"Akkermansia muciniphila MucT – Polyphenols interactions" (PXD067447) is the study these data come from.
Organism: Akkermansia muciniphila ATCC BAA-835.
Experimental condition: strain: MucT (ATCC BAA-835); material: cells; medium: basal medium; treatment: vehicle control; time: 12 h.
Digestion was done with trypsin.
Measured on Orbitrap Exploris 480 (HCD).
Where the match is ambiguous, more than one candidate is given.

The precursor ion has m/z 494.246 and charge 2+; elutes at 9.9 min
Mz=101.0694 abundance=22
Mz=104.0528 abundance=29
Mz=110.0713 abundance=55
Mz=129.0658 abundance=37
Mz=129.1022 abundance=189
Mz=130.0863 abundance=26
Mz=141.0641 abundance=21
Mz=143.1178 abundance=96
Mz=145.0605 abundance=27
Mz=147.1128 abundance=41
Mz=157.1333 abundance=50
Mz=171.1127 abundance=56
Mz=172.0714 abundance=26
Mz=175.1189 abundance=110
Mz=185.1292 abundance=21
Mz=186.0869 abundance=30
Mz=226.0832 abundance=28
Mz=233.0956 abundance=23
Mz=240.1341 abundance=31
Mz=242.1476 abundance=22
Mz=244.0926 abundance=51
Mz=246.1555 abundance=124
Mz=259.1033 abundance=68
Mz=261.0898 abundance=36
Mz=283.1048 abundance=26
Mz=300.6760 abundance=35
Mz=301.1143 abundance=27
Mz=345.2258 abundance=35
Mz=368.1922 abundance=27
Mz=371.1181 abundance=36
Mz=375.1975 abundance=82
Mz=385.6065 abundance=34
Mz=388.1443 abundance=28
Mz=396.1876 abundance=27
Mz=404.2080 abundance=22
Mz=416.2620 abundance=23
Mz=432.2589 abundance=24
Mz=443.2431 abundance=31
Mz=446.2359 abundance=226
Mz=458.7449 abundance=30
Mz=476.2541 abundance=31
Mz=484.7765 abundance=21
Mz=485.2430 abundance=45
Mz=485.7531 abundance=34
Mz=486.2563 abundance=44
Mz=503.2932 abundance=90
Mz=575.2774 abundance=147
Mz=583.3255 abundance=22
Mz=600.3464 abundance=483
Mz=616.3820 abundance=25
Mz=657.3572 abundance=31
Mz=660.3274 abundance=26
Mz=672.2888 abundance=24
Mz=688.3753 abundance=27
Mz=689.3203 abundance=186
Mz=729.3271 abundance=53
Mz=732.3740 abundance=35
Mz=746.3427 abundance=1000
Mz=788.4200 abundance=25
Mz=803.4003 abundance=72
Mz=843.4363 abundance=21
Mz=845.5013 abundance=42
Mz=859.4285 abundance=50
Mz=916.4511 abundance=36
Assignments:
y1 +R: 175.1189
y2 +A: 246.1555
y3 +E: 375.1975
y4 +A: 446.2359
y5 +E: 575.2774
y6 +N: 689.3203
y7 +G: 746.3427
y8 +I: 859.4285
y9 +G: 916.4511
b2 +AG: 129.0658
b3 +I: 242.1476
y6-NH3: 672.2888
b5-NH3: 396.1876
a2: 101.0694
parent-H2O++: 485.2430
GI-CO internal: 143.1178
GI internal: 171.1127
GN internal: 172.0714
NE-H2O internal: 226.0832
NE internal: 244.0926
GNE-H2O internal: 283.1048
GNE internal: 301.1143
First choice: AGIGNEAEAR, firm
Chemical formula: C39H66N14O16 | Share of listed intensity explained: 54% | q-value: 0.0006 | Source protein: Uncharacterized protein (Amuc_1137, B2UR78) | Location: 326-335 | Protein's organism: Akkermansia muciniphila | Observed mass: 986.477 Da | Residues the ladder does not order: none
Probably co-isolated: SGNEPSAGIR, charge 2, m/z 494.25; its peaks: b2 145.0605, b3 259.1033, y3 345.2258, b4 388.1443, y4 416.2620, y5 503.2932, y6 600.3464, y8 843.4363